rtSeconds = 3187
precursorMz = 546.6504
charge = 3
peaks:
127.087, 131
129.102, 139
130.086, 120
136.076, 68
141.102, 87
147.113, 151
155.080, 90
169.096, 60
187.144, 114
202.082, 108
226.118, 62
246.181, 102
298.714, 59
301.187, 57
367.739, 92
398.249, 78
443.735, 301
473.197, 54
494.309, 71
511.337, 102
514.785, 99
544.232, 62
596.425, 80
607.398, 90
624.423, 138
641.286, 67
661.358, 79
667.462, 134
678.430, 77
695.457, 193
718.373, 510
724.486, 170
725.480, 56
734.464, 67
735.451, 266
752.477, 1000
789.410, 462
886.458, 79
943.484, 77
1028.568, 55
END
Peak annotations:
147.113,y(1)
246.181,y(2)
661.358,y(6)
718.373,y(7)
789.410,y(8)
886.458,y(9)
443.735,y(9)²⁺
943.484,y(10)
398.249,b(3)
511.337,b(4)
624.423,b(5)
695.457,b(6)
752.477,b(7)
129.102,y(1)-H2O
130.086,y(1)-NH3
494.309,b(4)-NH3
607.398,b(5)-NH3
678.430,b(6)-NH3
734.464,b(7)-H2O
735.451,b(7)-NH3
367.739,b(7)-H2O²⁺
596.425,a(5)
667.462,a(6)
724.486,a(7)
127.087,internal GP-CO
141.102,internal PA-CO
155.080,internal GP
169.096,internal PA
202.082,internal SN
226.118,internal AGP
First choice: QLRILAGPAGDSNVVK [secure]
Mods: none
Calculated monoisotopic mass: 1636.9261 Da
Precursor mass error: +2.0 ppm
Explained intensity: 88%
Bond coverage: 10 of 15
Organism: Homo sapiens

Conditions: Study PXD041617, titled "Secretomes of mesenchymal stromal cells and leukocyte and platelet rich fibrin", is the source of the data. Organism of origin: Homo sapiens. Recorded for this sample: material: L-PRF conditioned medium; extract: conditioned medium, 3 kDa ultrafiltration. The digest was prepared with trypsin. Spectra were acquired by HCD fragmentation; the instrument was LTQ Orbitrap Elite.